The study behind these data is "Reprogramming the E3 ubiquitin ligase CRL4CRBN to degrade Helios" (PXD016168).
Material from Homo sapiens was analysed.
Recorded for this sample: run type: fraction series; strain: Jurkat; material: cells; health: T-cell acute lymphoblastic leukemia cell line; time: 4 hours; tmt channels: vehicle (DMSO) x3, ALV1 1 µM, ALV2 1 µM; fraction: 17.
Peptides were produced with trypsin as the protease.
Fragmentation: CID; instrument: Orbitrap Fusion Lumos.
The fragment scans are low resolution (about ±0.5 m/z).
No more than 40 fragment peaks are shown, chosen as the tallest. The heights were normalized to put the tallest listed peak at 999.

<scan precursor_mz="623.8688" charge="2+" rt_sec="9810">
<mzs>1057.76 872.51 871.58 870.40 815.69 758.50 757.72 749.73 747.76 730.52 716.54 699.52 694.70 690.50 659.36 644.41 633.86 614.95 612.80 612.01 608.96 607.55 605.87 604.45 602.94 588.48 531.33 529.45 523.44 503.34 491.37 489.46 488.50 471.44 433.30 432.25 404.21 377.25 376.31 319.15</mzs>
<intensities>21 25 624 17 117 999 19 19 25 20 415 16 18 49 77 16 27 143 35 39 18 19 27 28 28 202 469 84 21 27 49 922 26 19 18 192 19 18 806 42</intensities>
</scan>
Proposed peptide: [Acetyl]-M[Oxidation]ELVQVLK[TMT6plex] (99%)
Mods: acetylation on the N-terminus, oxidation on M1 and a TMT 6/10/11-plex tag on K8
Formula: C53[13C]4H100N11[15N]O16S
Error: +2.0 ppm
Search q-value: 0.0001
From protein: NADH dehydrogenase [ubiquinone] 1 alpha subcomplex subunit 12 (NDUFA12, Q9UI09)
Residues: 1-8
Measured neutral mass: 1245.723 Da
Order not shown by the fragments: none
Annotated peaks:
319.15 → b2
376.31 → y1
377.25 → y1 13C
404.21 → a3
432.25 → b3
433.30 → b3 13C
471.44 → y2-18
489.46 → y2
503.34 → a4
529.45 → y7(2+)
531.33 → b4
588.48 → y3
614.95 → precursor-18(2+)
659.36 → b5
716.54 → y4
730.52 → a6
758.50 → b6
815.69 → y5
871.58 → b7
872.51 → b7 13C
1057.76 → y7